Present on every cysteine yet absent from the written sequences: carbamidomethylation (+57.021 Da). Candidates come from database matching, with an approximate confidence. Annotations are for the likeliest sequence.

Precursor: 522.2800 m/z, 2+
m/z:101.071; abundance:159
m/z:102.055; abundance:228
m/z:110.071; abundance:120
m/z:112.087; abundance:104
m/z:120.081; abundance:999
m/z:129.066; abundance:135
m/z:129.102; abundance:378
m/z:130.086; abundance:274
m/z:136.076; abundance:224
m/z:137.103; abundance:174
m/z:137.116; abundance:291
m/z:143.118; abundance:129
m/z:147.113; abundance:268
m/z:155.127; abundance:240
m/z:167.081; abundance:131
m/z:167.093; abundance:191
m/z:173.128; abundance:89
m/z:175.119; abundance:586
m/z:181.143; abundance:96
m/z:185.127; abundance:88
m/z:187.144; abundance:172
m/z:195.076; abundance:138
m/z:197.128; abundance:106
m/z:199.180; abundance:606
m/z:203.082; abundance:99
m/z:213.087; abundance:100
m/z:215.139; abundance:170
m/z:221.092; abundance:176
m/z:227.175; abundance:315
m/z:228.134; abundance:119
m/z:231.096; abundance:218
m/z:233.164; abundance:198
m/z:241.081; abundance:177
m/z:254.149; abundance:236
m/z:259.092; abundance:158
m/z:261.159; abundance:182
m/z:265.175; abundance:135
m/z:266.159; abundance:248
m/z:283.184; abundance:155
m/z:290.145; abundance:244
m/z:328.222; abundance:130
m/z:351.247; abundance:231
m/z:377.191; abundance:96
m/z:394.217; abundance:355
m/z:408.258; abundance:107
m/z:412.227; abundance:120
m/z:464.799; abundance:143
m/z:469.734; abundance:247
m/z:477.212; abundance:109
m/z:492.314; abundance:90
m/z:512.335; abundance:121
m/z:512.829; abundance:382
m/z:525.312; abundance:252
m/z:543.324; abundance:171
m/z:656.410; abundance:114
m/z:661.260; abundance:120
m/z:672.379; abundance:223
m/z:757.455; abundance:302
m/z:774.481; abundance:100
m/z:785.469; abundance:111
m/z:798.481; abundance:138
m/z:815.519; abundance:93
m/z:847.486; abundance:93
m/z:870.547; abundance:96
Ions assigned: y1 = 155.127 | y2 = 283.184 | y3 = 412.227 | y4 = 525.312 | y5 = 672.379 | y6 = 785.469 | b2 = 259.092 | y1-18 = 137.116 | y2-18 = 265.175 | y2-17 = 266.159 | y3-18 = 394.217 | b2-18 = 241.081 | a1 = 102.055 | a2 = 231.096 | immonium Q = 101.071 | immonium F = 120.081
Shortlist:
1. EELFIEQK[Label:13C(6)15N(2)] (0.99)
PTMs: a heavy SILAC label on K8
Formula: C41[13C]6H74N8[15N]2O16
Theoretical neutral mass: 1042.5426 Da
Bonds covered: 6 of 7
Protein match: U3 small nucleolar RNA-associated protein NOL7 (NOL7, Q9UMY1)
Protein's organism: Homo sapiens

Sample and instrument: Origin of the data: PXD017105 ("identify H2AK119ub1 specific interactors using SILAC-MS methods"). Sample species: Homo sapiens. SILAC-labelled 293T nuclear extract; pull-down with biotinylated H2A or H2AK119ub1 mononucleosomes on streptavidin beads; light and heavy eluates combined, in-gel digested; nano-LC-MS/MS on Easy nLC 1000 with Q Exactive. Protease used: trypsin. Instrument: Q Exactive; fragmentation: HCD.